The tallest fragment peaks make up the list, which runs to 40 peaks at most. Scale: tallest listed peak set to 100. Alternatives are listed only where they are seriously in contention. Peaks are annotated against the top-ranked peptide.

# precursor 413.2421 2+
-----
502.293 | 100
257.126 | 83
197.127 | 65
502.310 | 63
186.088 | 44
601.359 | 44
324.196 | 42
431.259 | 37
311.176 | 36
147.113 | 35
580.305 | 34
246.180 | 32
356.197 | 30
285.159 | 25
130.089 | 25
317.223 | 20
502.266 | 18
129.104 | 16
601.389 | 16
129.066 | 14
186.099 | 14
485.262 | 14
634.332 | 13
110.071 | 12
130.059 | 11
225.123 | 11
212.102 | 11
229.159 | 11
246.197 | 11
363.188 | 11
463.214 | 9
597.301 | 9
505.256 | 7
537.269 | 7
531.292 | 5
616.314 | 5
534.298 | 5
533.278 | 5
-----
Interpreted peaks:
y1+ +K 147.11
y2+ +V 246.18
y3+ +A 317.22
y4+ +N 431.26
y5+ +A 502.29
y6+ +V 601.36
b2+ +(-17.03)-QI 225.12
b3+ +V 324.20
b6+ +ANA 580.31
y1-H2O+ 129.10
y1-NH3+ 130.09
y2-NH3+ 229.16
y5-NH3+ 485.26
a2+ 197.13
internal AN 186.09
internal ANA 257.13
internal VAN 285.16
internal VANA 356.20
Call: (-17.03)-QIVANAVK
Estimated confidence: 0.99
Mods: cyclisation to pyroglutamate on the N-terminus
Molecular formula: C37H64N10O11
Monoisotopic mass: 824.4756 Da
Precursor mass error: -7.2 ppm
Intensity explained: 70%
Bonds covered: 6 of 7
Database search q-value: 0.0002
Observed mass: 824.470 Da
Stretches of unproven order: Q1-I2

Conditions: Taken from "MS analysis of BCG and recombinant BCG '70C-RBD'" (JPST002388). Conditions of this sample: organism: Mycobacterium bovis BCG; medium: Sauton medium; extract: SDS-PAGE gel band, in-gel trypsin digest. Protease for the digest: trypsin. Measurements were performed with TripleTOF 5600 as the instrument.